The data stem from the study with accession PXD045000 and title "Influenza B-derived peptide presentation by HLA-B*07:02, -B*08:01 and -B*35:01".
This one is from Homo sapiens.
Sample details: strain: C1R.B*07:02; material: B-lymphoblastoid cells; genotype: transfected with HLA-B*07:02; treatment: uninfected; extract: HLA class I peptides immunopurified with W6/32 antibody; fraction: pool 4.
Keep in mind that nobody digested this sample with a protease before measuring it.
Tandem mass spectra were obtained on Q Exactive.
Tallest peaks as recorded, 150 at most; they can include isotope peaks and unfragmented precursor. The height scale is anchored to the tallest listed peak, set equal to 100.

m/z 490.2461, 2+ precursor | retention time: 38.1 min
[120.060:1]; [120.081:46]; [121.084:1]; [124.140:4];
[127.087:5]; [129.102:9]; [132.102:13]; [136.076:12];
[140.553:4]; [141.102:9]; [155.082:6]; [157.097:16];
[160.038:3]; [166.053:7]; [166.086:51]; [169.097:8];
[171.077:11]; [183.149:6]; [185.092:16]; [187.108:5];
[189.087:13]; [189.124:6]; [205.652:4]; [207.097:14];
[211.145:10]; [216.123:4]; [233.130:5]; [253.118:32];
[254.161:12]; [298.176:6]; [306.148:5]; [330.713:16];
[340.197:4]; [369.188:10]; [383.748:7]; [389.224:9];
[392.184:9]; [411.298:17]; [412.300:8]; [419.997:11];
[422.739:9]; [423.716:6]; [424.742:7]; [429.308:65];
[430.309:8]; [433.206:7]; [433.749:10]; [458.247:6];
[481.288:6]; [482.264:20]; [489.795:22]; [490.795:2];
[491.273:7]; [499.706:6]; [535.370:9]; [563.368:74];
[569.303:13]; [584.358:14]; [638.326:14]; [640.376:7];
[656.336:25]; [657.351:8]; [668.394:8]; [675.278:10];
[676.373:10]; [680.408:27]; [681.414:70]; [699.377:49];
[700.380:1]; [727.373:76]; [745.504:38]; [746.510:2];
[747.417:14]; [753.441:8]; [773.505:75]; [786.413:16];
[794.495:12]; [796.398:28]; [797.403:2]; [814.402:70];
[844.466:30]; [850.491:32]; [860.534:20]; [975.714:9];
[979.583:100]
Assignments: imm(F) (120.081) | imm(F) 13C (121.084) | y1 (166.086) | y2 (253.118) | b2 (254.161) | y3-H2O (306.148) | b3 (369.188) | b5 (569.303) | b6-H2O (638.326) | b6 (656.336) | a7 (699.377) | a7 13C (700.380) | b7 (727.373) | a8 (786.413) | b8-H2O (796.398) | b8-H2O 13C (797.403) | b8 (814.402)
Proposed sequence: RPDLSSASF
Certainty: confident, 99%
Modified residues: none
Calculated monoisotopic mass: 978.4771 Da
Intensity explained: 30%
Backbone bonds with an ion: 6 of 8
Protein: TNF receptor-associated factor 1 (TRAF1, Q13077)
Observed mass: 978.478 Da
Residues the ladder does not order: R1-P2, L4-S5